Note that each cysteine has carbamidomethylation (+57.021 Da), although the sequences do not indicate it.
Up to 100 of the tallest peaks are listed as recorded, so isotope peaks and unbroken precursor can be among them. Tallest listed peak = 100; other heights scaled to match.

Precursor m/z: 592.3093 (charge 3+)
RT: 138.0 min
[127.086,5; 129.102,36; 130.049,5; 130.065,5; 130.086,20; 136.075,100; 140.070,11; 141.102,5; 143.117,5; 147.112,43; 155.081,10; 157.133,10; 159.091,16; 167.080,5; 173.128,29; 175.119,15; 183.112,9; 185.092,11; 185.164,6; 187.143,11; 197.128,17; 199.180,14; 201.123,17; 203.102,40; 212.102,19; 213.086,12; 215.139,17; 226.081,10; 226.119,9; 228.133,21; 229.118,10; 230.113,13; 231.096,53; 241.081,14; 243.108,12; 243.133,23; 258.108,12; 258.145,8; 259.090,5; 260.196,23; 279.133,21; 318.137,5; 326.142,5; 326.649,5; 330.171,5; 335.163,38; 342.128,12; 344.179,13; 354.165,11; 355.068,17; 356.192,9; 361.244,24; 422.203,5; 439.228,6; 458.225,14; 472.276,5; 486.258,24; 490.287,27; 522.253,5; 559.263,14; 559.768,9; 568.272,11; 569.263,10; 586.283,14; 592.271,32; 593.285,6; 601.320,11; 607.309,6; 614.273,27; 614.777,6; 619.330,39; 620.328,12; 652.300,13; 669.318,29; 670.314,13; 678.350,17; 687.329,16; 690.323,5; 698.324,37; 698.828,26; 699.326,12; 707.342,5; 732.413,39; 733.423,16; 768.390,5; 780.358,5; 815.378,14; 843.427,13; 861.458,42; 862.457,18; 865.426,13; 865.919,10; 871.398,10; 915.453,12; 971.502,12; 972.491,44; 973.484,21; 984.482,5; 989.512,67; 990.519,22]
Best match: TELNQTVQELEETLK
ID confidence: confident, 99%
PTMs: none | Elemental formula: C75H127N19O30 | Protein: Homer protein homolog 1 (Homer1, Q9Z2Y3) | Taxon: Mus musculus | Observed mass: 1773.906 Da
Fragment assignments: y1 147.112, y2 260.196, y3 361.244, y4 490.287, y5 619.330, y6 732.413, y7 861.458, y8 989.512, b2 231.096, b3 344.179, b4 458.225, b5 586.283, b6 687.329, y1-H2O 129.102, y1-NH3 130.086, y4-H2O 472.276, y5-H2O 601.320, y8-H2O 971.502, y8-NH3 972.491, y8-H2O^2 486.258, b2-H2O 213.086, b5-H2O 568.272, b5-NH3 569.263, b6-H2O 669.318, b7-H2O 768.390, a2 203.102, internal-TV-CO 173.128, internal-TV-H2O 183.112, internal-TL-CO 187.143, internal-TL-H2O 197.128, internal-TV 201.123, internal-QT-H2O 212.102, internal-TL 215.139, internal-LN 228.133, internal-QT 230.113, internal-EE-H2O 241.081, internal-NQ 243.108, internal-EL 243.133, internal-QE 258.108, internal-EE 259.090, internal-LNQ 356.192, y5 iso1 620.328, y6 iso1 733.423, y7 iso1 862.457, y8 iso1 990.519

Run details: The sample was obtained from Mus musculus. Sample conditions: material: whole brain; genotype: microglia-specific Grb2 knockout (Cx3cr1-Cre Grb2 fl/fl); health: hydrocephalus. Digest: trypsin. The instrument in this experiment was Q Exactive Plus; ions were fragmented by HCD.